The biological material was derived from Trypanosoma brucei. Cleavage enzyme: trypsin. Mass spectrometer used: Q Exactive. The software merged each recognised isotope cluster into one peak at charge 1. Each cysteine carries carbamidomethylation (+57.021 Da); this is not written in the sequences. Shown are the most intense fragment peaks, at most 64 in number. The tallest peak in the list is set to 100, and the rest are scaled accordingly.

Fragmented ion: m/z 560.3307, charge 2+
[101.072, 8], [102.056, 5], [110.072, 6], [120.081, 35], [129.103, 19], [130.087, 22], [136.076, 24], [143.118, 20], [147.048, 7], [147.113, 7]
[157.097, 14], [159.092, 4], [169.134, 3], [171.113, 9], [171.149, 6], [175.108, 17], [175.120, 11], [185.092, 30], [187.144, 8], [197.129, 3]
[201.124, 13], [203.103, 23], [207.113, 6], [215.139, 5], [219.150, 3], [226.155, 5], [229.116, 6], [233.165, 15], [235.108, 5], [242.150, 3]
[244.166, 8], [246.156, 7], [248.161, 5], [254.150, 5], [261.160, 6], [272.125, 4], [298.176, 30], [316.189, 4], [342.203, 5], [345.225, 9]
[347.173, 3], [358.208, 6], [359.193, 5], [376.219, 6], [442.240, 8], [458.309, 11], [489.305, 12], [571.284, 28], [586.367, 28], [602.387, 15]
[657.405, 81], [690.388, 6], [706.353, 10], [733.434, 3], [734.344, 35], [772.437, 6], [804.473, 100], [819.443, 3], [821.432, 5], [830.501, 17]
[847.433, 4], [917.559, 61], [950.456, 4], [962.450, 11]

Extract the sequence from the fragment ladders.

A precursor at m/z 560.3307 with charge 2+ means a neutral mass of 1118.647 Da.

y ladder from the C-terminus, baseline water + proton = 19.018:
y1 175.120: +156.102 = R
y2 246.156: +71.036 = A
y3 345.225: +99.069 = V
y4 458.309: +113.084 = L/I
y5 586.367: +128.058 = Q
y6 657.405: +71.038 = A
y7 804.473: +147.068 = F
y8 917.559: +113.086 = L/I
Last y ion to MH+: 202.10 = a gap consistent with A + M, or T + T

Series: b; read from: N-terminus; start: a proton (1.007):
b2 203.103: +202.096 = a gap consistent with A + M, or T + T
b3 316.189: +113.086 = L/I

Partial sequence: [gap 202.096]LFAQLVAR. L = Leu or Ile.

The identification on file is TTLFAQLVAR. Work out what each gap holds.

- TT: calculated 202.095, observed 202.096
Its calculated mass is 1118.645 Da, and the precursor gives 1118.647.

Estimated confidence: near certain
Annotated peaks: 175.120 y1 | 246.156 y2 | 345.225 y3 | 458.309 y4 | 586.367 y5 | 657.405 y6 | 804.473 y7 | 917.559 y8 | 203.103 b2 | 316.189 b3 | 185.092 b2-18 | 298.176 b3-18 | 175.108 a2 | 143.118 VA-28 internal | 171.113 VA internal | 187.144 TL-28 internal | 197.129 TL-18 internal | 215.139 TL internal | 233.165 LF-28 internal | 242.150 QL internal | 261.160 LF internal | 347.173 FAQ internal | 101.072 immonium Q | 120.081 immonium F